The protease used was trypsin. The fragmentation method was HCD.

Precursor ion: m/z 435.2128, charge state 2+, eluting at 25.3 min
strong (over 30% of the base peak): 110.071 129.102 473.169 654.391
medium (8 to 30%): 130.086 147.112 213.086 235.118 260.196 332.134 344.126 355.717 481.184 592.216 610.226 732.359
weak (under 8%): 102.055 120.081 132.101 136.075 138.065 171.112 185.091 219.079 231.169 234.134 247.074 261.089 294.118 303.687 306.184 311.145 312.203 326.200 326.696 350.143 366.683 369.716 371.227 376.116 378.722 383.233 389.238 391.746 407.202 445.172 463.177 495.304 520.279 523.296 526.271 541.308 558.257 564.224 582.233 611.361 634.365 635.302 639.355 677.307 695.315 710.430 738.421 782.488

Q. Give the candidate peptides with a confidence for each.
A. {"HPDMEIK": "firm, 99%"}

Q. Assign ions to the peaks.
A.
102.06	imm E
110.07	imm H
129.10	y1-H2O
130.09	y1-NH3
147.11	y1
185.09	internal-PD-CO
213.09	internal-PD
219.08	internal-DM-CO
235.12	b2
247.07	internal-DM
260.20	y2
261.09	internal-ME
332.13	b3-H2O
344.13	internal-PDM
350.14	b3
366.68	y6++
371.23	y3-H2O
376.12	internal-DME
389.24	y3
463.18	b4-H2O
473.17	internal-PDME
481.18	b4
520.28	y4
582.23	a5
592.22	b5-H2O
610.23	b5
635.30	y5
732.36	y6

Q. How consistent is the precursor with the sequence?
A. That is an error of -0.3 ppm, since the calculated m/z is 435.2129.

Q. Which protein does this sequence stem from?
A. Large ribosomal subunit protein uL6 (rplF, P46898), residues 39 to 45.